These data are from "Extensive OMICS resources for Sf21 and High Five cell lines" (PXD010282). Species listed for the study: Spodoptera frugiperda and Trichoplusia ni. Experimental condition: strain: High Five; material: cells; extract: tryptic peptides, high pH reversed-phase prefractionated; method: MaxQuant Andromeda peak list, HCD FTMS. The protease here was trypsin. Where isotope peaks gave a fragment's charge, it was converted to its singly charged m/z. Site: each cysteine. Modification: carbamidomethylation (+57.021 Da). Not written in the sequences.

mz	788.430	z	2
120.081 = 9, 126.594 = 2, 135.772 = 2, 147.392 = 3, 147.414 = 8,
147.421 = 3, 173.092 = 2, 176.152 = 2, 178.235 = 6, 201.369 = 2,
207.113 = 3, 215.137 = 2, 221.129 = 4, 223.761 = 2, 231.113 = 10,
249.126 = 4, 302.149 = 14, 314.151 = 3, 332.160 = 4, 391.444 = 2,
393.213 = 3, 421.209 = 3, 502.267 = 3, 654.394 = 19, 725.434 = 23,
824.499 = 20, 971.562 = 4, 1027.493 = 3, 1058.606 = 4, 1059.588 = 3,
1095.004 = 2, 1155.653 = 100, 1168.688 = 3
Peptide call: FTATPSFVAPTPLAR
Certainty: almost certain
Calculated mass: 1574.8457 Da
Protein: Uncharacterized protein LOC113508767 (LOC113508767, A0A7E5X4Q1)
Residues: 516-530
Taxon: Trichoplusia ni
Residues the ladder does not order: F1-T2, A3-T4, P10-R15
Fragment matches:
120.081 = 9 imm(F), 126.594 = 2 ?, 135.772 = 2 ?, 147.392 = 3 ?, 147.414 = 8 ?,
147.421 = 3 ?, 173.092 = 2 int. TA, 176.152 = 2 ?, 178.235 = 6 ?, 201.369 = 2 ?,
207.113 = 3 ?, 215.137 = 2 ?, 221.129 = 4 a2, 223.761 = 2 ?, 231.113 = 10 b2-H2O,
249.126 = 4 b2, 302.149 = 14 b3-H2O, 314.151 = 3 int. PSF-H2O, 332.160 = 4 int. PSF, 391.444 = 2 ?,
393.213 = 3 a4, 421.209 = 3 b4, 502.267 = 3 int. PSFVA, 654.394 = 19 y6, 725.434 = 23 y7,
824.499 = 20 y8, 971.562 = 4 y9, 1027.493 = 3 ?, 1058.606 = 4 y10, 1059.588 = 3 ?,
1095.004 = 2 ?, 1155.653 = 100 y11, 1168.688 = 3 ?